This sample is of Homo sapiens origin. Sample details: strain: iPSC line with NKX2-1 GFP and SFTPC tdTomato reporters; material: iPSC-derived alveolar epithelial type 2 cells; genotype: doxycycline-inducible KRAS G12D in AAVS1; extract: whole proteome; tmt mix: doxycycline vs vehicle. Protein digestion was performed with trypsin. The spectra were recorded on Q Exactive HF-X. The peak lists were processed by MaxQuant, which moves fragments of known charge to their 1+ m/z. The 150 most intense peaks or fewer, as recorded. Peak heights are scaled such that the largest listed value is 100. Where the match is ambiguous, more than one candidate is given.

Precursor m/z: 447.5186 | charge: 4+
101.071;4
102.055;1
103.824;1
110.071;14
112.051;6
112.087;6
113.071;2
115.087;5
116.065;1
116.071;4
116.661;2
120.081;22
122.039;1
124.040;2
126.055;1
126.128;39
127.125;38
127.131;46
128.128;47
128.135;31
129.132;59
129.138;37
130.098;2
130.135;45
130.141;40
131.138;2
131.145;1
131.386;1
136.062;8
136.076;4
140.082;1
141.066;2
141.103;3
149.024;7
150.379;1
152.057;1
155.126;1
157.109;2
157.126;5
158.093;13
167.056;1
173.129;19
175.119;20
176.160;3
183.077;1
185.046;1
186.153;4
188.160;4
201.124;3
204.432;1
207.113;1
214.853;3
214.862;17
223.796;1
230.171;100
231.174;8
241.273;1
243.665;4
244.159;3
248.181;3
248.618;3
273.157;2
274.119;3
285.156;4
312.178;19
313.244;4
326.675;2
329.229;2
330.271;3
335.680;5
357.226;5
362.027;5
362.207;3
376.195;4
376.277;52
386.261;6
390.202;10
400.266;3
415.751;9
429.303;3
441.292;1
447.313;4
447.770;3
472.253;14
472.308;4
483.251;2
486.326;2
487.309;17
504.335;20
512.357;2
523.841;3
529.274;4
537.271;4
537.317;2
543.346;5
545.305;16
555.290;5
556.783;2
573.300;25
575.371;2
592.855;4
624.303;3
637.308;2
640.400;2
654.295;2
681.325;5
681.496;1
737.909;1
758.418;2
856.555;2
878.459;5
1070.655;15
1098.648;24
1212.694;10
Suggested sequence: SIRDTPAK(tmt)NAQK(tmt)
How sure: 99%
Modifications: a TMT 6/10/11-plex tag on K8 and a TMT 6/10/11-plex tag on K12 | Elemental formula: C71[13C]8H137N21[15N]2O23 | Calculated monoisotopic mass: 1786.0467 Da | Share of listed intensity explained: 70% | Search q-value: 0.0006 | Protein match: Nucleophosmin (NPM1, P06748) | Location: 195-206 | Neutral mass: 1786.045 Da
Annotated peaks: 376.28 [y1], 504.34 [y2], 575.37 [y3], 523.84 [y5++], 201.12 [b2], 357.23 [b3], 472.25 [b4], 573.30 [b5], 335.68 [b6++], 1098.65 [b8], 1212.69 [b9], 486.33 [y2-H2O], 487.31 [y2-NH3], 244.16 [y2-NH3++], 555.29 [b5-H2O], 326.68 [b6-H2O++], 173.13 [a2], 329.23 [a3], 545.31 [a5], 1070.66 [a8], 543.35 [int AK(tmt)N], 640.40 [int PAK(tmt)N], 101.07 [Q immonium], 112.09 [R-NH3 immonium], 230.17 [cleaved tag], 126.13 [reporter], 127.13 [reporter], 127.13 [reporter], 128.13 [reporter], 128.14 [reporter], 129.13 [reporter], 129.14 [reporter], 130.14 [reporter], 130.14 [reporter], 131.14 [reporter], 131.15 [reporter], 231.17 [cleaved tag 13C]